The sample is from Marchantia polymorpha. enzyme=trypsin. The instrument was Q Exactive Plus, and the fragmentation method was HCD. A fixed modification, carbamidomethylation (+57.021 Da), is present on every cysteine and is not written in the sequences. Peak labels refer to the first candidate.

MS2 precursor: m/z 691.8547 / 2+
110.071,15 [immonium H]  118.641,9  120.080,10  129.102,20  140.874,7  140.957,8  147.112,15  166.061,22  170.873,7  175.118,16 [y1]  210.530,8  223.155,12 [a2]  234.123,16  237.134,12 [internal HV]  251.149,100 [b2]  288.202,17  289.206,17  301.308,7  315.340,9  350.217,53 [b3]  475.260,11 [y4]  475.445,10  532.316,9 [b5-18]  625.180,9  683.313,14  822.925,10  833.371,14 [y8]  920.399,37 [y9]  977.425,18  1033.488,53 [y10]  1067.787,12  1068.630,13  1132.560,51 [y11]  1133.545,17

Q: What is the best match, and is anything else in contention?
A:
1. LHVLSAGDDNSVR (0.99)

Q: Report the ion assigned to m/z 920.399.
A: The ion y9 accounts for m/z 920.399: the last 9 residues (SAGDDNSVR), charge 1+.

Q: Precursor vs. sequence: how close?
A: Error -0.1 ppm vs. calculated m/z 691.8548.

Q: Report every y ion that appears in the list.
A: y1, y4, y8, y9, y10 and y11.